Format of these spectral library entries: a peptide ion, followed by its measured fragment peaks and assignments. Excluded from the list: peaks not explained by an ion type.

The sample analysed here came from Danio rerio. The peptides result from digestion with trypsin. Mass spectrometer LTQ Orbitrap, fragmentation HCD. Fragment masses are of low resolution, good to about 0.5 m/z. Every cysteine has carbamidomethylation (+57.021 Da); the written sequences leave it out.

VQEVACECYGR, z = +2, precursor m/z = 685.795
175.18 (40) "y1"
211.10 (145) "b2-NH3"
228.13 (462) "b2"
357.12 (533) "b3"
456.24 (99) "b4"
555.33 (127) "y4"
844.36 (329) "y6"
845.38 (50) "y6 isotope"
915.29 (584) "y7"
916.36 (260) "y7 isotope"
1014.36 (243) "y8"
1015.29 (124) "y8 isotope"
1125.41 (97) "y9-H2O"
1143.44 (999) "y9"
1144.42 (430) "y9 isotope"
1254.44 (90) "y10-NH3"
Est. probability: 99%

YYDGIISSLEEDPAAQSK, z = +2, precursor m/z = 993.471
362.30 (204) "y3"
433.36 (454) "y4"
442.21 (513) "b3"
499.28 (285) "b4"
601.41 (827) "y6"
602.58 (364) "y6 isotope"
794.35 (304) "b7-H2O"
974.44 (552) "y9"
975.54 (403) "y9 isotope"
1087.54 (406) "y10"
1174.45 (609) "y11"
1261.52 (975) "y12"
1262.47 (270) "y12 isotope"
1374.66 (999) "y13"
1375.60 (391) "y13 isotope"
Est. probability: 99%